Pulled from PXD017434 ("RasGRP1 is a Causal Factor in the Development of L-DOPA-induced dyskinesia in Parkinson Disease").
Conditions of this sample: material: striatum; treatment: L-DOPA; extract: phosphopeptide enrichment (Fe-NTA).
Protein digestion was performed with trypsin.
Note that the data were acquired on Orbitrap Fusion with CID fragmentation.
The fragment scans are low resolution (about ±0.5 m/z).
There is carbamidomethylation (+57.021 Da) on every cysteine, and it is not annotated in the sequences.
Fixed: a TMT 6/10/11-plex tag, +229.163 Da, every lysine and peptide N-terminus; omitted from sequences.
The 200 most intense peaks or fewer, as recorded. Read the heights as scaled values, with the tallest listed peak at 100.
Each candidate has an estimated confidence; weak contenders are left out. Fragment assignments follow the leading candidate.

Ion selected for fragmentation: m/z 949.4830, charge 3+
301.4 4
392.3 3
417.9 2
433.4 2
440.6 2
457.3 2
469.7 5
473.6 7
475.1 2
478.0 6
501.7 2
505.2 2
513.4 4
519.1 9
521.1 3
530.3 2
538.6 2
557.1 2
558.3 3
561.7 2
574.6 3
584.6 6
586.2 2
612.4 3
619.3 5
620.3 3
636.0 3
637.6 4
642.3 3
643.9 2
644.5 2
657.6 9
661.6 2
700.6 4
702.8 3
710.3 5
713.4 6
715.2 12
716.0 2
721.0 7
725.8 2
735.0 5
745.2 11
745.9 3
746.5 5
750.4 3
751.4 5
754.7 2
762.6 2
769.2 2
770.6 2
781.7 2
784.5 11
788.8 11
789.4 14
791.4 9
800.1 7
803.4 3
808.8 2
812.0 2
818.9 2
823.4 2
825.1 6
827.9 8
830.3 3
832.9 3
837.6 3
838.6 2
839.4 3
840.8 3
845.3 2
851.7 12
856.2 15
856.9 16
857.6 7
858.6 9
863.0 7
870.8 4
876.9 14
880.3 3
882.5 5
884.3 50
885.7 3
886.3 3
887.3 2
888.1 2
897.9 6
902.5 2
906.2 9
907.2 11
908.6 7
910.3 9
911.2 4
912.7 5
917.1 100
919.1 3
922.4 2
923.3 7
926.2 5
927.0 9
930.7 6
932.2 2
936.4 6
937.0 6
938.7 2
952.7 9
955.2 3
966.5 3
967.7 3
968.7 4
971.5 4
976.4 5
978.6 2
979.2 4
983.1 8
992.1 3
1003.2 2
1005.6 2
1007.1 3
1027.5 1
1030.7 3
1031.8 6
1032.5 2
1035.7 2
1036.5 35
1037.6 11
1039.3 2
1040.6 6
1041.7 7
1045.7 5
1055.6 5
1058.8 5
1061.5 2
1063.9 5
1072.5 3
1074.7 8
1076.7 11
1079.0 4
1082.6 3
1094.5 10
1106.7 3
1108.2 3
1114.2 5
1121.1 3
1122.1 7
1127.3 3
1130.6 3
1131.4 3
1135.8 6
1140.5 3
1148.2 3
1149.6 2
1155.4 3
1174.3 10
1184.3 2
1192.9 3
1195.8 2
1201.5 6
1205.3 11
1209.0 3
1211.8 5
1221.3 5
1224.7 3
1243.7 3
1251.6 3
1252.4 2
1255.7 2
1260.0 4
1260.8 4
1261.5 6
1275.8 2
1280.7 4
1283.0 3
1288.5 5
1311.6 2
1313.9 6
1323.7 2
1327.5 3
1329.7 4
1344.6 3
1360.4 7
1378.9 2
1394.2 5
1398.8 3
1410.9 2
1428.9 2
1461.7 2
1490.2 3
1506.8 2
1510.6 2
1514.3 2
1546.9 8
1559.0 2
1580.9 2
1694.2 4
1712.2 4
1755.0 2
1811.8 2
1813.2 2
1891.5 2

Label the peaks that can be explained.
715.2 y5, 1036.5 y8, 789.4 y13 2+, 657.6 b5, 1398.8 b11, 856.9 b14 2+, 906.2 b15 2+, 784.5 y6-H3PO4, 1094.5 b20-H3PO4 2+, 519.1 y8 2+ or y9-H3PO4 2+, 791.4 b13-H2O 2+ or b13-NH3 2+, 917.1 prec-H3PO4 3+

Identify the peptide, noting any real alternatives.
APGMAPQMEQQSLLVPGS[Phospho]PGGQK, secure

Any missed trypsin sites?
It has none.